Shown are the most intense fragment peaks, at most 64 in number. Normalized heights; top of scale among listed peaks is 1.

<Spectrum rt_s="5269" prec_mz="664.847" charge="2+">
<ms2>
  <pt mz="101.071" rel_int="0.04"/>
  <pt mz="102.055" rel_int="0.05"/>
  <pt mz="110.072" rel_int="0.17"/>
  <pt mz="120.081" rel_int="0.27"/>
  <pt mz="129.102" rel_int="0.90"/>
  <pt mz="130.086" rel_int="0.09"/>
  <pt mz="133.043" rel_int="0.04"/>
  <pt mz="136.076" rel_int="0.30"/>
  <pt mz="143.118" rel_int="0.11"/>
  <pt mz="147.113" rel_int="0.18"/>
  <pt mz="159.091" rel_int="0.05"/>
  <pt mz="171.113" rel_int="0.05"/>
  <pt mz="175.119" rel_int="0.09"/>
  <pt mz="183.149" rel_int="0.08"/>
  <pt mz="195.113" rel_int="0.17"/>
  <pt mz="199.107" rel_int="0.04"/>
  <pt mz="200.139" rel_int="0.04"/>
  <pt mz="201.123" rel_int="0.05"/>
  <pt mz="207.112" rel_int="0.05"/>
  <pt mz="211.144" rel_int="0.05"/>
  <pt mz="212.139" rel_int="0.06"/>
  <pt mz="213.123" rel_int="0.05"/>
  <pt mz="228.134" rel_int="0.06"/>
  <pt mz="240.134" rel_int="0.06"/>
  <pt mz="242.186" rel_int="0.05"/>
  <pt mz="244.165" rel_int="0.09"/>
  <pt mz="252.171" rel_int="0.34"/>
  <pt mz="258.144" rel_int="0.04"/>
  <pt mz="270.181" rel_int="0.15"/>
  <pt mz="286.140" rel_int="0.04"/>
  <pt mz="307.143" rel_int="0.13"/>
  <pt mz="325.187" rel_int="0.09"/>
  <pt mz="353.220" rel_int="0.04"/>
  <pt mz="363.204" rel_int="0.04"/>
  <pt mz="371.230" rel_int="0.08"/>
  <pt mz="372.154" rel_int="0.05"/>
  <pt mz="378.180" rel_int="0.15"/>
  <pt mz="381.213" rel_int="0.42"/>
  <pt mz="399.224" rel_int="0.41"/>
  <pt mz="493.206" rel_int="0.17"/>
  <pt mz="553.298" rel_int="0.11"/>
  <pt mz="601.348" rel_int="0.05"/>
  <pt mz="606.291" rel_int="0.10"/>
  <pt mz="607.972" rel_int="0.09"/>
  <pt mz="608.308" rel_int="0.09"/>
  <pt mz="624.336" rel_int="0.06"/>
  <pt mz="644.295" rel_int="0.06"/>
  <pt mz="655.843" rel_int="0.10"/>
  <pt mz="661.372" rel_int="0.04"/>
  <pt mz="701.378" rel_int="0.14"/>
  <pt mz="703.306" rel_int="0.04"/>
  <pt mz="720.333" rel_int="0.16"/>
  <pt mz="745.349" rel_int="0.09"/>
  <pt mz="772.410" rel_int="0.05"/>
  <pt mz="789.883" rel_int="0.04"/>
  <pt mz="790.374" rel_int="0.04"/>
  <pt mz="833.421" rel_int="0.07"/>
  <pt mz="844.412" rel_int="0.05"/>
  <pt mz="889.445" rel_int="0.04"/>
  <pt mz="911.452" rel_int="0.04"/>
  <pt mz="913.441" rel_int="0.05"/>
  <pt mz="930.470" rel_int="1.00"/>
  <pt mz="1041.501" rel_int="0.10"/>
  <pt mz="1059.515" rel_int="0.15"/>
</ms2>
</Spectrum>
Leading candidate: [Formyl]-LKEPLNLDAC[Carbamidomethyl]K
Conf.: 65%
Could also be: LK[Formyl]EPLNLDAC[Carbamidomethyl]K (prob. 25%)
The peaks do not settle the modification site.
Protein: Uroplakin-1b (Upk1b, Q9Z2C6); Location: 196-206; Observed mass: 1327.679 Da
Annotated peaks, assuming the first: 147.11 [y(1)], 307.14 [y(2)], 378.18 [y(3)], 493.21 [y(4)], 606.29 [y(5)], 720.33 [y(6)], 833.42 [y(7)], 930.47 [y(8)], 1059.52 [y(9)], 270.18 [b(2)], 399.22 [b(3)], 129.10 [y(1)-H2O], 130.09 [y(1)-NH3], 703.31 [y(6)-NH3], 913.44 [y(8)-NH3], 1041.50 [y(9)-H2O], 252.17 [b(2)-H2O], 381.21 [b(3)-H2O], 242.19 [a(2)], 371.23 [a(3)], 655.84 [precursor-H2O++], 183.15 [internal PL-CO], 200.14 [internal LN-CO], 211.14 [internal PL], 228.13 [internal LN], 240.13 [internal KE-H2O], 258.14 [internal KE], 325.19 [internal PLN], 553.30 [internal PLNLD], 624.34 [internal PLNLDA], 102.06 [imm(E)], 133.04 [imm(C(cam))]

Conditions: Sample organism: Mus musculus. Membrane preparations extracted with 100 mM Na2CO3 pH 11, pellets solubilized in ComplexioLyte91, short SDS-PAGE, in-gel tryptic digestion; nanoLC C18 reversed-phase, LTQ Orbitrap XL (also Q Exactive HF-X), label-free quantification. Experimental condition: genotype: wild type; material: bladder; extract: integral membrane fraction (carbonate-extracted); time: adult. Protein cleavage by trypsin.